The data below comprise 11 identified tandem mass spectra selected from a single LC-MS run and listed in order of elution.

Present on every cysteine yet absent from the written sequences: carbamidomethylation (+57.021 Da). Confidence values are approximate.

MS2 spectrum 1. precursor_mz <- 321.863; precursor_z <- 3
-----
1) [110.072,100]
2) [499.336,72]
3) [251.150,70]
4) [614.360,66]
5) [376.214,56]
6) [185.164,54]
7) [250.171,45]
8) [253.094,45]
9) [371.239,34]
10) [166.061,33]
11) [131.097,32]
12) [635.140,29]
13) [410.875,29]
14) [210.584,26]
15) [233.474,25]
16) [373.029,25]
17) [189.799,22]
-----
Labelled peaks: [(110.072, "H immonium"), (185.164, "a2"), (250.171, "y4^2"), (251.150, "LH internal"), (253.094, "HD internal"), (376.214, "y6^2"), (499.336, "y4"), (614.360, "y5")]
Best hit: VLHDPVRK [0.90]

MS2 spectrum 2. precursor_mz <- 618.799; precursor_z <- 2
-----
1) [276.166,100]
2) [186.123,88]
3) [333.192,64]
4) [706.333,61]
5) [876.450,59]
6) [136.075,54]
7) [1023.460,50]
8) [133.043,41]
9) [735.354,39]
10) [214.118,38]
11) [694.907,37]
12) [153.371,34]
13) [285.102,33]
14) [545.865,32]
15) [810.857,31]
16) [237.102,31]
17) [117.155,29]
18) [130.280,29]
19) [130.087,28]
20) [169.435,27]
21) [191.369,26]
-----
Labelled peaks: [(186.123, "a2"), (214.118, "b2"), (276.166, "y2"), (706.333, "y6")]
Best hit: NVM(+15.99)GISDIDTR [0.90]

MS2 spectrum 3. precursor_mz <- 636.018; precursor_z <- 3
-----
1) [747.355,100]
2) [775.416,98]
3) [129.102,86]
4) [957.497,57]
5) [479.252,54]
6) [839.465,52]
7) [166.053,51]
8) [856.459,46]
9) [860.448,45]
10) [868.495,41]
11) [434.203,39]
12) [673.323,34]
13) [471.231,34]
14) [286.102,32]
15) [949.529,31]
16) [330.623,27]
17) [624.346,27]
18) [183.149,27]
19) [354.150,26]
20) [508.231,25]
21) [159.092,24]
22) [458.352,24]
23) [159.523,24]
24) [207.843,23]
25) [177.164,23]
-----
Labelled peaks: [(479.252, "y8^2"), (747.355, "y6"), (775.416, "y13^2"), (839.465, "y14^2"), (860.448, "y7"), (957.497, "y8")]
Best hit: VEKPRPEIPISENEIR [0.90]

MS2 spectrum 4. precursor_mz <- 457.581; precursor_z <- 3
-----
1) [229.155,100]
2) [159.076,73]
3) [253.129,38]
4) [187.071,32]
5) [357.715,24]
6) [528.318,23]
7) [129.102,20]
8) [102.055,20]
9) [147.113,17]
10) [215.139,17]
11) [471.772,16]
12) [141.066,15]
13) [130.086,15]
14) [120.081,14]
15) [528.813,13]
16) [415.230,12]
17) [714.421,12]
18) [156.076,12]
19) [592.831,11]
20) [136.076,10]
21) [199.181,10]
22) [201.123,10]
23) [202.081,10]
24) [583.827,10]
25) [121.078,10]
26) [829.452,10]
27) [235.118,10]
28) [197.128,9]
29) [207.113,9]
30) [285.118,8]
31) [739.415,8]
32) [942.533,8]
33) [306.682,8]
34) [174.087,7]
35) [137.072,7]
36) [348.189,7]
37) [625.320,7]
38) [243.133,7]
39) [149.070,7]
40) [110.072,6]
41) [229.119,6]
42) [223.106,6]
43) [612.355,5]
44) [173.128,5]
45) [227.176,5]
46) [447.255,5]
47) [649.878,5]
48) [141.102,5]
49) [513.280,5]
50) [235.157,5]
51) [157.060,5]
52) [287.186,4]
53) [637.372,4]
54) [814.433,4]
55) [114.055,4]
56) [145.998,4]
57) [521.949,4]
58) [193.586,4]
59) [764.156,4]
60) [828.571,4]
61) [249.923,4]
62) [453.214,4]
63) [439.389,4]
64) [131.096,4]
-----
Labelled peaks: [(102.055, "E immonium"), (129.102, "y1-H2O"), (130.086, "y1-NH3"), (147.113, "y1"), (159.076, "a2"), (187.071, "b2"), (357.715, "y6^2"), (415.230, "y7^2"), (471.772, "y8^2"), (528.318, "y9^2"), (583.827, "y10-H2O^2"), (592.831, "y10^2"), (714.421, "y6"), (829.452, "y7"), (942.533, "y8")]
Best hit: DAELLDSRPNIK [0.99]

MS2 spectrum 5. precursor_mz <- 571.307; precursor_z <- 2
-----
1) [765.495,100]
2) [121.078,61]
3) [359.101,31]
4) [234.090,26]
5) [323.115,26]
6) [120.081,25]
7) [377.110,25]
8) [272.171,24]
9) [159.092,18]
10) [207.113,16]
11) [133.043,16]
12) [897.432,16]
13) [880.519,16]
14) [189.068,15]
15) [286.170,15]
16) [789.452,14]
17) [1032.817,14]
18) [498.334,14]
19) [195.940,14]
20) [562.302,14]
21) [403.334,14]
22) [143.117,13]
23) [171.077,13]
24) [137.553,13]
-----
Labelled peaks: [(133.043, "a1"), (234.090, "a2"), (272.171, "y2"), (359.101, "b3-H2O"), (377.110, "b3"), (498.334, "y4"), (562.302, "prec-H2O^2"), (765.495, "y7"), (880.519, "y8")]
Best hit: CTDPGLLLPR [0.90]

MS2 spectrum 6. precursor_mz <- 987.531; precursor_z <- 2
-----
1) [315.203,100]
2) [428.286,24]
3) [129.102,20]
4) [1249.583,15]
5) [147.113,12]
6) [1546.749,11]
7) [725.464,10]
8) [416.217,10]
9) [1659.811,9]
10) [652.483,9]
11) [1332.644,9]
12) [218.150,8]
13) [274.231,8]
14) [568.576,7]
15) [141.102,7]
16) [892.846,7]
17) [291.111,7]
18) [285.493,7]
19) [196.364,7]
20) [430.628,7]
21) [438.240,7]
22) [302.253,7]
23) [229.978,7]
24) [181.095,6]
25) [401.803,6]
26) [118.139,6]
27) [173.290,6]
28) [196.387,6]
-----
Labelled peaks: [(129.102, "y1-H2O"), (147.113, "y1"), (218.150, "y2"), (315.203, "y3"), (416.217, "b4"), (428.286, "y4"), (725.464, "y7"), (1249.583, "b11"), (1332.644, "y12"), (1546.749, "b14")]
Best hit: KTADLLSDEFEPTVIPAK [0.90]

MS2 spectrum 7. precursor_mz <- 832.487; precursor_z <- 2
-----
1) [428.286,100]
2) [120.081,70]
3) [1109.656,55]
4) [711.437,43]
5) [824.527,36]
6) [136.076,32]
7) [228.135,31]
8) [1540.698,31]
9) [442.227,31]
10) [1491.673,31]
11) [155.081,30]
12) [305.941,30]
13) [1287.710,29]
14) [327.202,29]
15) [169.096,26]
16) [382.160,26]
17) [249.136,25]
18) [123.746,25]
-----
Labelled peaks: [(169.096, "PA internal"), (228.135, "VQ internal"), (327.202, "b3"), (428.286, "y4"), (442.227, "b4"), (711.437, "y7"), (824.527, "y8"), (1109.656, "y11")]
Best hit: VVQDIEGVISPVPALK [0.90]

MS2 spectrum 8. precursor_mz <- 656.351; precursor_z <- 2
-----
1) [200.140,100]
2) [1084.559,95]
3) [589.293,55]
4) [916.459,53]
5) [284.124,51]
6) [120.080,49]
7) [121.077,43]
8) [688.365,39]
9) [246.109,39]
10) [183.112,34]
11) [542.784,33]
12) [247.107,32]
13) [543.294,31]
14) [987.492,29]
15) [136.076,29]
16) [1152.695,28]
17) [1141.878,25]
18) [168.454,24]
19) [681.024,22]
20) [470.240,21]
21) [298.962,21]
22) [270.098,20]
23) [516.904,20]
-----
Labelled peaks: [(200.140, "a2"), (284.124, "PAD internal"), (542.784, "y10^2"), (589.293, "y5"), (688.365, "y6"), (916.459, "y8"), (987.492, "y9"), (1084.559, "y10")]
Best hit: NLPADLVDLADR [0.90]

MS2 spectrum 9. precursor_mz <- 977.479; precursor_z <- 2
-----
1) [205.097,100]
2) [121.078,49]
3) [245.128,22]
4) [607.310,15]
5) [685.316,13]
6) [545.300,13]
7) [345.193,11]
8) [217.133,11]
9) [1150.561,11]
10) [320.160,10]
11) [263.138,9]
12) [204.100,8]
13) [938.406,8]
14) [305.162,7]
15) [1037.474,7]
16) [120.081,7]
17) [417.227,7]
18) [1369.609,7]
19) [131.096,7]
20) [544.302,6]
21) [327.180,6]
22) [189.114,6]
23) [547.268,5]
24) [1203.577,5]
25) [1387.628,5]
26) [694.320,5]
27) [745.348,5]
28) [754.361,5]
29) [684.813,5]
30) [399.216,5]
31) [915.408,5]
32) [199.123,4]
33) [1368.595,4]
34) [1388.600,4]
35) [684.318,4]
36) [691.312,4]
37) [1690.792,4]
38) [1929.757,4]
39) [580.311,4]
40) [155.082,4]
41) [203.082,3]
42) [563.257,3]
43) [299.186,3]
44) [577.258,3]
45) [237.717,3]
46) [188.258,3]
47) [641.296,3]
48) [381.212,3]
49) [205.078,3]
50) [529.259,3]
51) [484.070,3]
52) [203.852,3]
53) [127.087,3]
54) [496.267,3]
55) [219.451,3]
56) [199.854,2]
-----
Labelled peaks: [(120.081, "F immonium"), (381.212, "y3"), (577.258, "b6"), (607.310, "y5"), (691.312, "b7"), (938.406, "y8"), (1037.474, "y9"), (1150.561, "y10")]
Best hit: AGSVFDNILVTDDPEYAK [0.90]

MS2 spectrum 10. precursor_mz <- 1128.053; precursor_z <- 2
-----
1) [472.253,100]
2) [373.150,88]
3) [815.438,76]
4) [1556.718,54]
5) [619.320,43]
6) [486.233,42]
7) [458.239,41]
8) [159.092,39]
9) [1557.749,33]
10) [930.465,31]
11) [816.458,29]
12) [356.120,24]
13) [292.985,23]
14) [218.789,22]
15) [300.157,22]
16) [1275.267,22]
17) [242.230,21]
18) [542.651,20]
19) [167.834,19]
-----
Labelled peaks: [(159.092, "W immonium"), (300.157, "ADI internal"), (373.150, "b3"), (458.239, "a4"), (472.253, "y4"), (486.233, "b4"), (619.320, "y5"), (815.438, "y7"), (930.465, "y8")]
Best hit: WADIVNPGCVNVDPVFPNNK [0.90]

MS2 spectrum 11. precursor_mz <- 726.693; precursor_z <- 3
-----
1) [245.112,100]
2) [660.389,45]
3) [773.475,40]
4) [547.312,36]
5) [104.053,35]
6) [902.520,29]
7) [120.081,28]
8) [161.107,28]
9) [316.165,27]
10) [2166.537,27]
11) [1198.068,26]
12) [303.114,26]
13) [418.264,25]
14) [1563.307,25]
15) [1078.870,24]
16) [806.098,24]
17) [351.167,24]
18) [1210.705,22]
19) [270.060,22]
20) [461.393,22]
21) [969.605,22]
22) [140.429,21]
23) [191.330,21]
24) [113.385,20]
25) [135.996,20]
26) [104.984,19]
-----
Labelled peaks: [(104.053, "M immonium"), (120.081, "F immonium"), (316.165, "PAF internal"), (351.167, "b4-H2O"), (418.264, "y4"), (547.312, "y5"), (660.389, "y6"), (773.475, "y7"), (902.520, "y8")]
Best hit: EAPAFVDQGTEMEILETGIK [0.90]

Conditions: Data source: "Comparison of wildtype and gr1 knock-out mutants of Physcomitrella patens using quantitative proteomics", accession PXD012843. The sample was prepared from Physcomitrium patens. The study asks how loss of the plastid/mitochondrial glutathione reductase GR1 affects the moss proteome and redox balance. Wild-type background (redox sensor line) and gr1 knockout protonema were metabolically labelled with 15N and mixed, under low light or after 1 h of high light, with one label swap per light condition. 15N metabolic labelling of protonema, mill homogenisation, SDS extraction, FASP tryptic digestion; nanoLC C18 50 cm gradient on Q Exactive Plus, positive mode, top-12 HCD data-dependent acquisition. Digestion was done with trypsin. Ion dissociation was performed by HCD.